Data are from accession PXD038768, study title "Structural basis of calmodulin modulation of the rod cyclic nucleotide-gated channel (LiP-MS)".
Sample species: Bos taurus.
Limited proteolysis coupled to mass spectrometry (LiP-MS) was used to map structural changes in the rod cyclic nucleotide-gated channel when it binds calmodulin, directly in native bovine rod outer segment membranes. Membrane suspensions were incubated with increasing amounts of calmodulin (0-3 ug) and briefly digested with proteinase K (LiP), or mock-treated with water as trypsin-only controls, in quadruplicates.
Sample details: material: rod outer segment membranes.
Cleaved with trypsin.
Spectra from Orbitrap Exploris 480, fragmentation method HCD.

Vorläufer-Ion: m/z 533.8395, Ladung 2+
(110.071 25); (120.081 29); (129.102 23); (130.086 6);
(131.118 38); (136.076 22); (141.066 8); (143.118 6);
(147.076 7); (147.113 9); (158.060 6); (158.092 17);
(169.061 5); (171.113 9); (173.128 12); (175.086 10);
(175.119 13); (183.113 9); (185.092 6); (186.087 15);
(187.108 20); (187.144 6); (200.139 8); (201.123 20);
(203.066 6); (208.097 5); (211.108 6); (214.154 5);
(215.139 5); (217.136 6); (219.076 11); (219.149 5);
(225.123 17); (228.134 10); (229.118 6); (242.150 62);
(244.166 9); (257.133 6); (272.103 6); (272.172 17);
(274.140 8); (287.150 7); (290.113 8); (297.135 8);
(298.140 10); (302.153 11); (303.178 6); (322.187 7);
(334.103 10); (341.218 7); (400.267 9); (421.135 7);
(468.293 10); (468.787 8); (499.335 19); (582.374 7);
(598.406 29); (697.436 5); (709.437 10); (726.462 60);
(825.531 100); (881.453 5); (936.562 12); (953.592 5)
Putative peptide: LQVQVVRPK
Posterior probability: 0.99
Share of listed intensity explained: 47% | Bond coverage: 8 of 8 | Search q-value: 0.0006 | Protein match: Retinol-binding protein 3 (RBP3, P12661) | Residues: 385-393
Assignments:
129.102,y(1)-H2O
130.086,y(1)-NH3
147.113,y(1)
200.139,int. QV-CO
214.154,a(2)
225.123,b(2)-NH3
228.134,int. QV
242.150,b(2)
244.166,y(2)
341.218,b(3)
400.267,y(3)
468.787,y(8)-NH3^2
499.335,y(4)
598.406,y(5)
709.437,y(6)-NH3
726.462,y(6)
825.531,y(7)
936.562,y(8)-NH3
953.592,y(8)